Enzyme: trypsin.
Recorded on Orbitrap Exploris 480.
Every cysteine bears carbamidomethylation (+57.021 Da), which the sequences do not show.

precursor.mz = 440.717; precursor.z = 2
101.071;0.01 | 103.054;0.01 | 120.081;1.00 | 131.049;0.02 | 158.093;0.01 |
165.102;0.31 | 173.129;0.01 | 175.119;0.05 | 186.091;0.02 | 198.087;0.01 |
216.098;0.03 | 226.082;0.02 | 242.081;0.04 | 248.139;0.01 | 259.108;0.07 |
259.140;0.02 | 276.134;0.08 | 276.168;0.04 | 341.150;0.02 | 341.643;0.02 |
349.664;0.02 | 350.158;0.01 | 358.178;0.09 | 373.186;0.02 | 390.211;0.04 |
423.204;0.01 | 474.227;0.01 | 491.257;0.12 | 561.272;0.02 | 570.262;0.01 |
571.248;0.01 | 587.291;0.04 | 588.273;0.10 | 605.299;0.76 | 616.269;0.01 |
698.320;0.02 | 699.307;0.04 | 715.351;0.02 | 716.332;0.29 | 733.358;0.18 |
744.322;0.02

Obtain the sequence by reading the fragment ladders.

Since the precursor at m/z 440.717 has charge 2+, its neutral mass is 879.419 Da.

Start at 19.018 (water plus a proton) and follow the y series from the C-terminus:
y1 175.119: +156.101 = R
y2 276.168: +101.049 = T
y3 390.211: +114.043 = N
y4 491.257: +101.046 = T
y5 605.299: +114.042 = N
y6 733.358: +128.059 = Q
Remaining mass between the last y ion and MH+: 147.07 = F

matched_peptide = FQNTNTR; calculated_mass = 879.420 Da.

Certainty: very high
Peak identities: 101.071 = immonium Q, 120.081 = immonium F, 158.093 = y1-17, 175.119 = y1, 198.087 = internal-NT-18, 216.098 = internal-NT, 248.139 = a2, 259.108 = b2-17, 259.140 = y2-17, 276.134 = b2, 276.168 = y2, 358.178 = y6-18(2+), 373.186 = y3-17, 390.211 = y3, 474.227 = y4-17, 491.257 = y4, 587.291 = y5-18, 588.273 = y5-17, 605.299 = y5, 715.351 = y6-18, 716.332 = y6-17, 733.358 = y6